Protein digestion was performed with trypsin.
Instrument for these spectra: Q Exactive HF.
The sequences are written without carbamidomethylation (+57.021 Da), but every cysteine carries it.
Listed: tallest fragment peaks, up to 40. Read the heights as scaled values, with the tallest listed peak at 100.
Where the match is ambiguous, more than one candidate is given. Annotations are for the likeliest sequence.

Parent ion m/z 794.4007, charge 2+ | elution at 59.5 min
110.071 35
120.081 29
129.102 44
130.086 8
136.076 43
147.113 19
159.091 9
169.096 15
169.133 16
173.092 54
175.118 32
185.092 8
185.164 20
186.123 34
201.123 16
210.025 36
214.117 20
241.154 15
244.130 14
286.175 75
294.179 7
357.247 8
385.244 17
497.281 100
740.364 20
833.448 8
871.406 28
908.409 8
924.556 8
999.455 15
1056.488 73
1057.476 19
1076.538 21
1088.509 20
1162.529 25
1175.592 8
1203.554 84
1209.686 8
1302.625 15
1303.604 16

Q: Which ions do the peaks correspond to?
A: y1 +R (175.118), y5 (497.281), y7 +NE (740.364), y8 +M (871.406), y10 +GQ (1056.488), y11 +F (1203.554), y12 +V (1302.625), b2 +TA (173.092), b3 +L (286.175), b4 +V (385.244), a4 (357.247), imm(F) (120.081)

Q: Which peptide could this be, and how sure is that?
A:
  TALVFGQMNEPPGAR - 99%

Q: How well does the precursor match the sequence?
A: The theoretical value, m/z 794.4010, yields a relative error of -0.4 ppm.

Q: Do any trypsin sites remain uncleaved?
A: The peptide contains none.

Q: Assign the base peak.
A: The peak at m/z 497.281 is the ion y5, which here means the last 5 residues (PPGAR), charge 1+.

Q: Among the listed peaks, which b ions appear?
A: b2, b3 and b4.